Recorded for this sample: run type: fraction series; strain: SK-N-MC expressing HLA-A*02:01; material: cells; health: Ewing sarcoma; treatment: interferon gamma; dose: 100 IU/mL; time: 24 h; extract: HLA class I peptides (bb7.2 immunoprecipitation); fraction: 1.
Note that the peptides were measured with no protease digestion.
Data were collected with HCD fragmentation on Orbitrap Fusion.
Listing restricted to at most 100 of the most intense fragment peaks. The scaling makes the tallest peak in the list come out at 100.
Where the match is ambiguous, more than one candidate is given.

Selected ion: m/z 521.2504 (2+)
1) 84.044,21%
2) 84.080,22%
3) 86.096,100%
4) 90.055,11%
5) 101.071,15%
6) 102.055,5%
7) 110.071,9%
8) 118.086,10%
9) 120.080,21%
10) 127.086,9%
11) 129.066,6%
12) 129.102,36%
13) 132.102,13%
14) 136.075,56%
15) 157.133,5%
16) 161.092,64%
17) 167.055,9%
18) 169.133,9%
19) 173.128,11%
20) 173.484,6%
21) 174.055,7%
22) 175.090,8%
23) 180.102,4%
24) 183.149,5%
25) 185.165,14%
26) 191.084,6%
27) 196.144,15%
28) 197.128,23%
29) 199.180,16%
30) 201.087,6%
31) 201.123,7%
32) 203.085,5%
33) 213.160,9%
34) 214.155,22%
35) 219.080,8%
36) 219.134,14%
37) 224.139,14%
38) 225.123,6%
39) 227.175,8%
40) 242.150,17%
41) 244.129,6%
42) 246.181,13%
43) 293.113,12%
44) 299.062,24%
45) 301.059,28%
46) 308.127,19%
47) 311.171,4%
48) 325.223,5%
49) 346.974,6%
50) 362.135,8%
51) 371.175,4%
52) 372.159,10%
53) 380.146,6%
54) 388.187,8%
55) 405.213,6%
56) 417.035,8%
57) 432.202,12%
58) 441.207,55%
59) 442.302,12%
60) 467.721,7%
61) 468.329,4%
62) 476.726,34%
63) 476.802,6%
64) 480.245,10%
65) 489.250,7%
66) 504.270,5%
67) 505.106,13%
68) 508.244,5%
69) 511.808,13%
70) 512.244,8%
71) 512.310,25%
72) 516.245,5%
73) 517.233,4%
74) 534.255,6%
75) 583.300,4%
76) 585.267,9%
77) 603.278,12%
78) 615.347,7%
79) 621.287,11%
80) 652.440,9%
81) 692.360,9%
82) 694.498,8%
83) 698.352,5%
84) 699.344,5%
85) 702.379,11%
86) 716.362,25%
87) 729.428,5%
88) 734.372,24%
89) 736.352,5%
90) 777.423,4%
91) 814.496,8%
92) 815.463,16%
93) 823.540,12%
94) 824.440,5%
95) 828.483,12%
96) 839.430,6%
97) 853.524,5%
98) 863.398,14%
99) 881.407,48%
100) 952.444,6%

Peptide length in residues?
9 residues in total.

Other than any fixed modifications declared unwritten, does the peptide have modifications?
Yes. Modification list: oxidation on M7.

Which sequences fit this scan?
  QLYESLM[Oxidation]AA (firm, 99%)

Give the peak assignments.
y1 = 90.055 | y2 = 161.092 | y3 = 308.127 | y5 = 508.244 | b2 = 242.150 | b3 = 405.213 | b4 = 534.255 | b5 = 621.287 | b6 = 734.372 | b7 = 881.407 | b8 = 952.444 | y3-CH4SO = 244.129 | y7-CH4SO = 736.352 | b2-H2O = 224.139 | b2-NH3 = 225.123 | b3-NH3 = 388.187 | b4-H2O = 516.245 | b4-NH3 = 517.233 | b5-H2O = 603.278 | b6-H2O = 716.362 | b7-H2O = 863.398 | a1 = 101.071 | a2 = 214.155 | p-CH4SO++ = 489.250 | p-H2O++ = 512.244 | internal YES-H2O = 362.135 | internal YES = 380.146 | imm(E-H2O) = 84.044 | imm(L/I) = 86.096 | imm(E) = 102.055 | imm(Y) = 136.075

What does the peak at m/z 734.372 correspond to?
The peak at m/z 734.372 comes from b6, that is, the first 6 residues (QLYESL), charge 1+.